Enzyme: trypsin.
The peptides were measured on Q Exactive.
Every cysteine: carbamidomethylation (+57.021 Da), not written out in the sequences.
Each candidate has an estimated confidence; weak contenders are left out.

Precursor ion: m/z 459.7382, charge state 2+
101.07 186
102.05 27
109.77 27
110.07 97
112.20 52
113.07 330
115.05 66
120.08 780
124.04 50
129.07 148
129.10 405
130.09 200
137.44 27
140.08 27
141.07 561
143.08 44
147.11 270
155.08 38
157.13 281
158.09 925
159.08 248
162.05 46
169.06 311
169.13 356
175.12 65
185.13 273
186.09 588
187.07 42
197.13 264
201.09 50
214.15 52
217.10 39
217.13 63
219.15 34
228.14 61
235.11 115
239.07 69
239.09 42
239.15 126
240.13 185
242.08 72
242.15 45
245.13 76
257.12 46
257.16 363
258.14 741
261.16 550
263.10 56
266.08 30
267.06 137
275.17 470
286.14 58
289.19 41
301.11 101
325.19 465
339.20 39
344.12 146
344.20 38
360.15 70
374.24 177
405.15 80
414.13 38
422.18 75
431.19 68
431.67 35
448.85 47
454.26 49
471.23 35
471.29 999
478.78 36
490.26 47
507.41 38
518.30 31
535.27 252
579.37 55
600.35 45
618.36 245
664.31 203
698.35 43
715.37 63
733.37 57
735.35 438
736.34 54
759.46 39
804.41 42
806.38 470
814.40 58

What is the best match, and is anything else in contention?
NADFPVQK (prob. 0.99)

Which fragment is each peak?
y1 (147.11) | y2 (275.17) | y3 (374.24) | y4 (471.29) | y5 (618.36) | b2 (186.09) | b3 (301.11) | y1-H2O (129.10) | y1-NH3 (130.09) | y2-H2O (257.16) | y2-NH3 (258.14) | y4-NH3 (454.26) | b2-NH3 (169.06) | a2 (158.09) | int PVQ (325.19) | int FPV (344.20) | int DFP (360.15) | immonium Q (101.07) | immonium F (120.08)
Likely also present: IAAELCSR/2 at m/z 460.24, with y1 (175.12) | b2 (185.13) | y3 (422.18) | y4 (535.27) | y5 (664.31) | y6 (735.35) | y7 (806.38)